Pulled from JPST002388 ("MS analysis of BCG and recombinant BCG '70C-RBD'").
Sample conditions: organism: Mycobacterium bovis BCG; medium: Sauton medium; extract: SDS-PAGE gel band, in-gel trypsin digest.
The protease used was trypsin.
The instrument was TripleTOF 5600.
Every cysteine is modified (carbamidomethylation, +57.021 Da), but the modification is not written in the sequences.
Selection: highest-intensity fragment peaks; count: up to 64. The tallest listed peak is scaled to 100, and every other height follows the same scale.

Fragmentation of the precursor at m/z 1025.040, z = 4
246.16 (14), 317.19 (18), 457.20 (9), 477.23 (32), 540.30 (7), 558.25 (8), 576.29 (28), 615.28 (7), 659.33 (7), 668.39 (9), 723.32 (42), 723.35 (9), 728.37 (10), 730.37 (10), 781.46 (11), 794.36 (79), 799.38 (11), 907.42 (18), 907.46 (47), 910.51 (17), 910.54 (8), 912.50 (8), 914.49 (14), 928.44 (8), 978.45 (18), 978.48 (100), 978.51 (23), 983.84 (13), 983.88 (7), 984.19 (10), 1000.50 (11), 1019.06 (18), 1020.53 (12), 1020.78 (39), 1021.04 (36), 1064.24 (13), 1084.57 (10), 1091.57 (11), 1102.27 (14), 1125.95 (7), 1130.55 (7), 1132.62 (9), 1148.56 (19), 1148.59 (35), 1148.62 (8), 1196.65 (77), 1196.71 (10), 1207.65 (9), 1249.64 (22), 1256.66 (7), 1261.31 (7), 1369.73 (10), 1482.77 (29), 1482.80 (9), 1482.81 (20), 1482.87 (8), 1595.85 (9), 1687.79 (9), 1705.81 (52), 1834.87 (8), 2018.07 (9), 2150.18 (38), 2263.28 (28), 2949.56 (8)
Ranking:
1. IGVAM(ox)LQAAEQAGLIKPDTIILEPTSGNTGIALAM(ox)VCAAR, probability 0.90
Modified residues: oxidation on M5 and oxidation on M35 | Chemical formula: C176H302N48O57S3 | Intensity explained: 70%
Explained peaks:
978.48: y9
794.36: y7
1196.65: b23²⁺
1705.81: y17
907.46: y8
723.32: y6
1020.78: precursor-NH3⁴⁺
2150.18: b21
1021.04: precursor-NH3⁴⁺ M+1
1148.59: y11
477.23: y4
2263.28: b22
576.29: y5
1249.64: y12
317.19: y3
1019.06: b20²⁺
246.16: y2
914.49: y9-CH4SO
1020.53: precursor-H2O⁴⁺
1091.57: y10
1000.50: b10
1369.73: b14
730.37: y7-CH4SO
1482.80: b15
1687.79: y17-H2O
457.20: int PTSGN
1595.85: b32²⁺
2949.56: b29
1834.87: y18
558.25: int PTSGNT
659.33: y6-CH4SO
540.30: int PDTII
1256.66: b13